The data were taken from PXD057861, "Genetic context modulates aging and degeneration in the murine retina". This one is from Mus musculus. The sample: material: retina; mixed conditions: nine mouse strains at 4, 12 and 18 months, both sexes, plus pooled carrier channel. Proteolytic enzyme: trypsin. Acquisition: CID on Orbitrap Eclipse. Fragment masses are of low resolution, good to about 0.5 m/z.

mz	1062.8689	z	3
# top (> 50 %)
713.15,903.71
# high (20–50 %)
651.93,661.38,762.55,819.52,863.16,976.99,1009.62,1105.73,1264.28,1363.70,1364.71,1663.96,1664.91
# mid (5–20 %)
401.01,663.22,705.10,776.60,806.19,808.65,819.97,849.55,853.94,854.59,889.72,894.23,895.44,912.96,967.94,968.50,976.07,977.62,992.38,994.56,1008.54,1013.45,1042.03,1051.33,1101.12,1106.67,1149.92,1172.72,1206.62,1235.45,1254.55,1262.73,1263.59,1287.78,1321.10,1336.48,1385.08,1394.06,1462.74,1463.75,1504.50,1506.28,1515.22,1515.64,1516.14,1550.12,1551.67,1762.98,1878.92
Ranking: {"[+304.2071]-AAVDFSNYHDVNSVEESEIIFDLLR": "99%"}
Modified residues: a TMTpro tag on the N-terminus
Elemental formula: C136[13C]7H217N33[15N]2O47
Calculated mass: 3185.5842 Da
Error: +0.2 ppm
Source protein: Rod cGMP-specific 3',5'-cyclic phosphodiesterase subunit alpha (Pde6a, P27664)
Neutral mass: 3185.585 Da
Cleavage: one end was not made by the enzyme
Order taken from the database: A1-V3, S6-N7, H9-D10, S17-E18, L23-R25
What each peak is:
776.60 → y6
889.72 → y7
1105.73 → y9
1363.70 → y11
1462.74 → y12
1663.96 → y14
1762.98 → y15
1263.59 → y21^2
1321.10 → y22^2
661.38 → b4
808.65 → b5
1009.62 → b7
1172.72 → b8
713.15 → b10^2
762.55 → b11^2
819.52 → b12^2
863.16 → b13^2
976.99 → b15^2
1149.92 → b18^2
1262.73 → b20^2
1336.48 → b21^2
1394.06 → b22^2
903.71 → b14-H2O^2
1106.67 → y9 iso1
1364.71 → y11 iso1
1463.75 → y12 iso1
1664.91 → y14 iso1